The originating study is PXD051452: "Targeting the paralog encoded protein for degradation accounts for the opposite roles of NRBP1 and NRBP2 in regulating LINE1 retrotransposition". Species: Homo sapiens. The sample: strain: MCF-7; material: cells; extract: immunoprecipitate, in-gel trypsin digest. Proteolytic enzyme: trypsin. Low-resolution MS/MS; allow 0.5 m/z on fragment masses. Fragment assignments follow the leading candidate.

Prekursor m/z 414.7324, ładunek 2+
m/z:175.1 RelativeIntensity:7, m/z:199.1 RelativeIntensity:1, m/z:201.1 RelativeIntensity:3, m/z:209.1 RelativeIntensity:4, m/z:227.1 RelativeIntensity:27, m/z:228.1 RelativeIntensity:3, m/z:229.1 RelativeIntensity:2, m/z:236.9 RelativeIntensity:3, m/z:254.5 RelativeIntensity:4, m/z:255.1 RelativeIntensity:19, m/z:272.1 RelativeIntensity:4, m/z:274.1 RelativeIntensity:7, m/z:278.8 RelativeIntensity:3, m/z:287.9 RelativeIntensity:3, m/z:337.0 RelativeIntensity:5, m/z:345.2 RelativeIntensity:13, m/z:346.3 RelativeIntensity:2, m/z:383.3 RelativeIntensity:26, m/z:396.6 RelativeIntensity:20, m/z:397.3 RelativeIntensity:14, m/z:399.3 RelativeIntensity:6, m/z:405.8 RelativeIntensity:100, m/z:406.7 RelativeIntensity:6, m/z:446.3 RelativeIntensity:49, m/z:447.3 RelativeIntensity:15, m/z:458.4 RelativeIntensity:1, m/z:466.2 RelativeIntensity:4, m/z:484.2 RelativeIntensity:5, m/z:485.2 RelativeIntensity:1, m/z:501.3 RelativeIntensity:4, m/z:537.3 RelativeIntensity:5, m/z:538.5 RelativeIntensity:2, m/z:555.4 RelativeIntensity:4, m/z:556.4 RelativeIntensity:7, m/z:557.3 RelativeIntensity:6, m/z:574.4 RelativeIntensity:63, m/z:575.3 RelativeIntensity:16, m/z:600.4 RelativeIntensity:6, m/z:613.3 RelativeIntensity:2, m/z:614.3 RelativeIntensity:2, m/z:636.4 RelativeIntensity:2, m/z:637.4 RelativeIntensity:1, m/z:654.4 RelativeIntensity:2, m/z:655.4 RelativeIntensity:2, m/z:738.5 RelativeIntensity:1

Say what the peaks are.
ion	m/z
y1	175.1
a2	227.1
b2	255.1
y2	274.1
y3	345.2
b3	383.3
precursor-H2O^2	405.8
y4	446.3
y4 M+1	447.3
b4-H2O	466.2
b4	484.2
b4 M+1	485.2
b5-H2O	537.3
b5	555.4
y5-H2O	556.4
y5	574.4
y5 M+1	575.3
b6	654.4

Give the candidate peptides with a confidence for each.
* [Delta:H(2)C(2)]-EVQTAVR, highly likely, 90%

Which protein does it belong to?
Histone H2B type 3-B (H2BC26, Q8N257), residues 94 to 100; number of other genes with the same peptide: 1.

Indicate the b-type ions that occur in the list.
b2, b3, b4, b5 and b6.